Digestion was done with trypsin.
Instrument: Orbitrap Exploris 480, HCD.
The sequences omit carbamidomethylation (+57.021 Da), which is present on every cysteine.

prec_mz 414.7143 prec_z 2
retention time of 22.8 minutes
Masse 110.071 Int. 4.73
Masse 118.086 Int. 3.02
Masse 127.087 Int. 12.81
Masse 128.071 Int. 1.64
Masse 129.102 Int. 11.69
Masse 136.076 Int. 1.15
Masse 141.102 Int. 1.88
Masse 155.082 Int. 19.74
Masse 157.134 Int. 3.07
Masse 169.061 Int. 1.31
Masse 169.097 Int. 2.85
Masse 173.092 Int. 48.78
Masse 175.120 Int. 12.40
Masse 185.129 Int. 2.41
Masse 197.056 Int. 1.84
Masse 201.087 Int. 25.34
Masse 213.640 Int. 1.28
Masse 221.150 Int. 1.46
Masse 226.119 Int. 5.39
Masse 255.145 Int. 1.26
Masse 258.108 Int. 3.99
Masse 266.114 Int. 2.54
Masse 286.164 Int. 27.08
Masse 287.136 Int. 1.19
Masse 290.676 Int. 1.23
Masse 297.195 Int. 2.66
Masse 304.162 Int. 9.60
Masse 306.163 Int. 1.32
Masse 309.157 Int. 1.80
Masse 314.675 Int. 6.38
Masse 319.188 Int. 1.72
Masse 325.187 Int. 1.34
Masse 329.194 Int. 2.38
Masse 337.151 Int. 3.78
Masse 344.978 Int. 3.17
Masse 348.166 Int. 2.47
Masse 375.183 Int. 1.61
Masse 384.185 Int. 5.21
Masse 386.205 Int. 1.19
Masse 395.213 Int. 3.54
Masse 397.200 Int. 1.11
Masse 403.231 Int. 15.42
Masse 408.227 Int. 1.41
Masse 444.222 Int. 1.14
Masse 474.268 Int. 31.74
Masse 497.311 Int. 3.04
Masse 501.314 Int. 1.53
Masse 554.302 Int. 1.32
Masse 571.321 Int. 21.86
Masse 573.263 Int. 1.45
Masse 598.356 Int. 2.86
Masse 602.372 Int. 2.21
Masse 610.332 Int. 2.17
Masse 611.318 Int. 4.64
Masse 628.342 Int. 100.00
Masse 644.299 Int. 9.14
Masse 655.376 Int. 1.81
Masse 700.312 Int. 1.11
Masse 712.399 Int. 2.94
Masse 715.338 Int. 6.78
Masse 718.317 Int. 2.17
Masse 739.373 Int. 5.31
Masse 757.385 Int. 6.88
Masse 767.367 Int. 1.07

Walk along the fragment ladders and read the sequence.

The precursor sits at m/z 414.7143 with charge 2+, so the neutral mass is 827.414 Da.

Stepping through the y ions from the C-terminus, beginning from water plus a proton (19.018):
y1 175.120: +156.102 = R
y2 304.162: +129.042 = E
y3 403.231: +99.069 = V
y4 474.268: +71.037 = A
y5 571.321: +97.053 = P
y6 628.342: +57.021 = G
y7 757.385: +129.043 = E
Spacing between the final y ion and MH+: 71.04 = A

The b-ion series, read from the N-terminus, with a start of 1.007 (one proton):
b2 201.087: +200.080 = a gap consistent with A + E
b3 258.108: +57.021 = G

Answer: the peptide is AEGPAVER, with calculated mass 827.414 Da.

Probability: 0.99
Peaks accounted for: [(127.087, "internal GP-CO"), (141.102, "internal PA-CO"), (155.082, "internal GP"), (169.097, "internal PA"), (173.092, "a(2)"), (175.120, "y(1)"), (201.087, "b(2)"), (226.119, "internal GPA"), (258.108, "b(3)"), (286.164, "y(5)^2"), (287.136, "y(2)-NH3"), (304.162, "y(2)"), (306.163, "y(6)-NH3^2"), (314.675, "y(6)^2"), (325.187, "internal GPAV"), (337.151, "b(4)-H2O"), (386.205, "y(3)-NH3"), (403.231, "y(3)"), (474.268, "y(4)"), (571.321, "y(5)"), (610.332, "y(6)-H2O"), (611.318, "y(6)-NH3"), (628.342, "y(6)"), (739.373, "y(7)-H2O"), (757.385, "y(7)")]